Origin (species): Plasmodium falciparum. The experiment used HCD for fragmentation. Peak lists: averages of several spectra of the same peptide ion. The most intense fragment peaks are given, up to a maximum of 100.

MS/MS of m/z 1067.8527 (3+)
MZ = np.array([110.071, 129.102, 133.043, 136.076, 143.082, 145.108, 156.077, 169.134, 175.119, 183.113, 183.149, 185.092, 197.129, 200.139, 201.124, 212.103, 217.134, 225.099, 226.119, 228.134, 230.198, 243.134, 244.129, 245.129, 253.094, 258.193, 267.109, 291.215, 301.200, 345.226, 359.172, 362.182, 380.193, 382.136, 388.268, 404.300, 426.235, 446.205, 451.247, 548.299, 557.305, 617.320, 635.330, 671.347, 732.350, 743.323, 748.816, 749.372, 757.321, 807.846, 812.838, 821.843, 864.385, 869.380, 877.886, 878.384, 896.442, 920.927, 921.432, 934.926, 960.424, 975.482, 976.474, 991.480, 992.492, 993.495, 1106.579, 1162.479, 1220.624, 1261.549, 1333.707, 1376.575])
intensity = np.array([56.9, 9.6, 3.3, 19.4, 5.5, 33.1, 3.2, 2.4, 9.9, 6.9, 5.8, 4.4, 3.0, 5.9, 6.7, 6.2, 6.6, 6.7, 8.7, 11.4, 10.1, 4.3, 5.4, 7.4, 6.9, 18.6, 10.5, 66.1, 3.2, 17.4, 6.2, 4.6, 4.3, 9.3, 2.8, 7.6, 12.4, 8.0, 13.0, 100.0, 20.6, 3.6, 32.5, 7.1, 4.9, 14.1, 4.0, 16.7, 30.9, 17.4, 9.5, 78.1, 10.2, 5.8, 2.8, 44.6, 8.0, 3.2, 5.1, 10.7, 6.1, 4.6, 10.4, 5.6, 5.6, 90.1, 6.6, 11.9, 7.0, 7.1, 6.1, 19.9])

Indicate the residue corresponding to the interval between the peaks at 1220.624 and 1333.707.
A difference of 113.083 is observed; it matches leucine or isoleucine (L/I), residue mass 113.084.

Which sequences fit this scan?
[+144.1021]-LSPDNC[+57.0215]ESDVDHELIINIPFNSPC[+57.0215]K[+144.1021], 99%

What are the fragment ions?
548.299 [y3]; 993.495 [y7]; 821.843 [b13(2+)]; 291.215 [y1]; 110.071 [Imm-H]; 878.384 [b14(2+)]; 145.108 [cleaved tag]; 635.330 [y4]; 757.321 [b12(2+)]; 557.305 [b4]; 1376.575 [b11]; 258.193 [b1]; 345.226 [b2]; 749.372 [y5]; 451.247 [y2]; 1162.479 [b9]; 228.134 [IN internal]; 934.926 [b15(2+)]; 267.109 [HE internal]; 976.474 [y7-17]; 230.198 [a1]; 812.838 [b13-18(2+)]; 382.136 [DHE internal]; 896.442 [y6]; 446.205 [PFNS internal]; 245.129 [PF internal]; 1261.549 [b10]; 671.347 [b5]; 1220.624 [y9]; 253.094 [DH internal]; 225.099 [DH-28 internal]; 217.134 [PF-28 internal]; 1106.579 [y8]; 359.172 [PFN internal]; 960.424 [b7]; 1333.707 [y10]; 200.139 [IN-28 internal]; 869.380 [b14-18(2+)]; 732.350 [y5-17]; 975.482 [y7-18]; 362.182 [HEL-18 internal]; 185.092 [SP internal]; 243.134 [EL internal]; 380.193 [HEL internal]; 617.320 [y4-18]; 133.043 [Imm-C(cam)]

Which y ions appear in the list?
y1, y2, y3, y4, y5, y6, y7, y8, y9 and y10.